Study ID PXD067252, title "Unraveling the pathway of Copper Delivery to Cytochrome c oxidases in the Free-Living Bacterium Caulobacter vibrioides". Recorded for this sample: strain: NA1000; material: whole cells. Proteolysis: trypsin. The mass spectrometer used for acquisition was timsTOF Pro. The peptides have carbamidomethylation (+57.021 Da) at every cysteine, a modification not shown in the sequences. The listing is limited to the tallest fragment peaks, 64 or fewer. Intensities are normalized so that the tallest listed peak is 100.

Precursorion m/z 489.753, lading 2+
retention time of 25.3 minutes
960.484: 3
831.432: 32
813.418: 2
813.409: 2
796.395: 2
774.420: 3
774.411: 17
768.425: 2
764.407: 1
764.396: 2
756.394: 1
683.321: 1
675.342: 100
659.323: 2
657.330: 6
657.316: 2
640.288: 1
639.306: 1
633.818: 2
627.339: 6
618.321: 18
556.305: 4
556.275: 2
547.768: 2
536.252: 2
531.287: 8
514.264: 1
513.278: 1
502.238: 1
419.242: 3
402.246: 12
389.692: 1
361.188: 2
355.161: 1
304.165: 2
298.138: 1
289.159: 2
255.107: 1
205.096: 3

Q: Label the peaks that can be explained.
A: 675.342 [y6], 831.432 [y8], 618.321 [y5], 774.411 [y7], 402.246 [y3], 531.287 [y4], 657.330 [y6-H2O], 205.096 [b2], 289.159 [y2], 304.165 [b3], 361.188 [b4], 813.418 [y8-H2O], 513.278 [y4-H2O], 756.394 [y7-H2O], 514.264 [y4-NH3]

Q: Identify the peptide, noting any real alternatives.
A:
1) FGVGSEINR (confidence 0.99)
Probable co-eluting peptide: QAGPEAFHAHLMR [z=3] - 419.242 [y3], 556.305 [y4], 627.339 [y5], 764.396 [y6]